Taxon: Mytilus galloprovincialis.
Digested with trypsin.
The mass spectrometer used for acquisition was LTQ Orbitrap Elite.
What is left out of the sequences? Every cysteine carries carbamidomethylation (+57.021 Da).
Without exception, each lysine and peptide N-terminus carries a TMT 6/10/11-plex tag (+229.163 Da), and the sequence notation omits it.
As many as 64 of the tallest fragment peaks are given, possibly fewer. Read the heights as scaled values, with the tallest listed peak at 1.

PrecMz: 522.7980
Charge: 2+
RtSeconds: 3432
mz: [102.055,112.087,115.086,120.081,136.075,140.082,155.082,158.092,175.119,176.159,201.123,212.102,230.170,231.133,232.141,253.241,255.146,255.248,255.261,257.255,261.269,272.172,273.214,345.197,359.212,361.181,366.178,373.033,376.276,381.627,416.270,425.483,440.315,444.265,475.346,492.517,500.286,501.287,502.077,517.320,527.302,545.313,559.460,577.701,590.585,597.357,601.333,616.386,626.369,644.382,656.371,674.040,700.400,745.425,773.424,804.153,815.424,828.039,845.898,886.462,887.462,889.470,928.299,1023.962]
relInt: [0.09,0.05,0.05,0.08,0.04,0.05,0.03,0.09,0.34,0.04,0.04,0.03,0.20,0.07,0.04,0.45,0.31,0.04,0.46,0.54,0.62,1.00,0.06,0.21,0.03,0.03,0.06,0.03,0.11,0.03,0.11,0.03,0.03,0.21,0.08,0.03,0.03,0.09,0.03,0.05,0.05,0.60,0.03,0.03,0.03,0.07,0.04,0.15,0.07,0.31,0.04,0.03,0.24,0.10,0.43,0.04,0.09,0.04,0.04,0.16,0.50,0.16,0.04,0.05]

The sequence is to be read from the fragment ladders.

The 2+ precursor at m/z 522.7980 corresponds to a neutral mass of 1043.581 Da.

The y series goes from the C-terminus, and its starting value is water plus a proton (19.018):
y1 175.119: +156.101 = R
y2 272.172: +97.053 = P
y4 500.286: +228.114 = perhaps D + L/I, or E + V (order unknown)
y5 601.333: +101.047 = T
y6 700.400: +99.067 = V
Taking the last y ion from MH+ leaves 344.19 = D with the terminal +229.16

b series from the N-terminal end, starting value H+ (1.007):
b1 345.197: +344.190 = D with the terminal +229.16
b2 444.265: +99.068 = V
b3 545.313: +101.048 = T
b4 644.382: +99.069 = V
b5 773.424: +129.042 = E
Gap from the last b ion to MH+ - H2O: 253.15 = perhaps P + R (order unknown)

Result: DVTVEPR, 1043.581 Da (calculated).

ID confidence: almost certain
Identified fragments: 102.055 [Imm-E] | 112.087 [Imm-R-NH3] | 158.092 [y1-NH3] | 175.119 [y1] | 201.123 [int(VT)] | 230.170 [cleaved tag] | 255.146 [y2-NH3] | 272.172 [y2] | 345.197 [b1] | 416.270 [a2] | 444.265 [b2] | 500.286 [y4] | 517.320 [a3] | 527.302 [b3-H2O] | 545.313 [b3] | 601.333 [y5] | 616.386 [a4] | 626.369 [b4-H2O] | 644.382 [b4] | 700.400 [y6] | 745.425 [a5] | 773.424 [b5]